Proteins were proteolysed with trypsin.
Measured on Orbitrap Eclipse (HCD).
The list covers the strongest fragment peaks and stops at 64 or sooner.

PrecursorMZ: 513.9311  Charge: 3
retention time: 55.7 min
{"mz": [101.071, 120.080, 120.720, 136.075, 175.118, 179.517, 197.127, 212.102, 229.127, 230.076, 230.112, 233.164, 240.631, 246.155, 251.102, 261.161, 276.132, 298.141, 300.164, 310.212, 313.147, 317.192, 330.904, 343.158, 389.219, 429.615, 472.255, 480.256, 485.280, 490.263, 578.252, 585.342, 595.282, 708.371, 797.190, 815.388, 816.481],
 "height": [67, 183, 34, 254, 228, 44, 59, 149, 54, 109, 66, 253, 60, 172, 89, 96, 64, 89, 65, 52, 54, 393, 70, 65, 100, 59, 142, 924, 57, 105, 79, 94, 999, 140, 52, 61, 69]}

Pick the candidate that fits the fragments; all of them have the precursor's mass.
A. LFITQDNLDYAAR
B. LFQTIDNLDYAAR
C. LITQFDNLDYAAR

LFQTIDNLDYAAR, choice B.

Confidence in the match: secure, 99%
Annotation:
595.282	y5
480.256	y4
317.192	y3
136.075	imm. Y
233.164	a2
175.118	y1
120.080	imm. F
246.155	y2
212.102	internal QT-H2O
472.255	b4-H2O
708.371	y6
230.076	internal DN
490.263	b4
389.219	b3
261.161	b2
585.342	b5-H2O
298.141	y5++
578.252	y5-NH3
101.071	imm. Q
230.112	internal QT
343.158	internal IDN
300.164	y3-NH3
276.132	internal FQ
815.388	b7-NH3
240.631	y4++
229.127	y2-NH3